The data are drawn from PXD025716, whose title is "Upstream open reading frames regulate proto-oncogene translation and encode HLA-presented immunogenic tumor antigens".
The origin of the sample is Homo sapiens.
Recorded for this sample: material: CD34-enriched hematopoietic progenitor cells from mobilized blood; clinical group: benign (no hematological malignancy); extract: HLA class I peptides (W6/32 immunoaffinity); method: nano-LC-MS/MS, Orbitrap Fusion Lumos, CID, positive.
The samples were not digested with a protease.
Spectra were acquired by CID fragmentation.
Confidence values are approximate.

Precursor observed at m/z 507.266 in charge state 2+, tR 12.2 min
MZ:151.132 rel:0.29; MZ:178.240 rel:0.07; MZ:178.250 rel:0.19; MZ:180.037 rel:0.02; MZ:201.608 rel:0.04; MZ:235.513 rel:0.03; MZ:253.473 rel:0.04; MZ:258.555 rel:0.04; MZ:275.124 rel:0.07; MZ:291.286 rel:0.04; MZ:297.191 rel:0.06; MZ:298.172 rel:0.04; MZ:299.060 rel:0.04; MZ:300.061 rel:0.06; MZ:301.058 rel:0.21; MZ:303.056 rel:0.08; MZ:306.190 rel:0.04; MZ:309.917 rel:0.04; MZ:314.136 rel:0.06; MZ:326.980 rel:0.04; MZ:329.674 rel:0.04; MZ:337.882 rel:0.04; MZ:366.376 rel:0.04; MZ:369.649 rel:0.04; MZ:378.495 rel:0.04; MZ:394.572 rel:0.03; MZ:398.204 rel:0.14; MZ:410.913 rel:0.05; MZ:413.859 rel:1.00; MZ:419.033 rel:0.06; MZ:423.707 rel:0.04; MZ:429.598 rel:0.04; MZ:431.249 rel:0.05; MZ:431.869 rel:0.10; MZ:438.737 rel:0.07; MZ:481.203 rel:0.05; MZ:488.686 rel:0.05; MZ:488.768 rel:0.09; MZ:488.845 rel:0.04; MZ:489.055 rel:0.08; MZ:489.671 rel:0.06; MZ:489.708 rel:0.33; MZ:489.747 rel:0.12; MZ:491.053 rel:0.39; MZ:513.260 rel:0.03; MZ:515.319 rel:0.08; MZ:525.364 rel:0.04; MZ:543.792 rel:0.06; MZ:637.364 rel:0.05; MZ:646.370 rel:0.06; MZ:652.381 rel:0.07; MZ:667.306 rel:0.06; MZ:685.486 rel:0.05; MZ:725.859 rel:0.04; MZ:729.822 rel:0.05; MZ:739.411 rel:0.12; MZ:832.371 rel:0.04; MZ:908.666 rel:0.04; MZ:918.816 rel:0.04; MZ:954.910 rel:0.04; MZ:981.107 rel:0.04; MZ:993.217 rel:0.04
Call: HHSHPAKSL 90%
Elemental formula: C44H68N16O12
Share of listed intensity explained: 12%
Bond coverage: 6 of 8
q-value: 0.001
Protein match: Bromodomain adjacent to zinc finger domain protein 2B (BAZ2B, Q9UIF8)
Protein positions: 579-587
Taxon: Homo sapiens
Labelled peaks: 275.124 (b2), 398.204 (b7^2+), 438.737 (y8^2+), 481.203 (b4-H2O), 515.319 (y5), 652.381 (y6), 667.306 (b6), 739.411 (y7)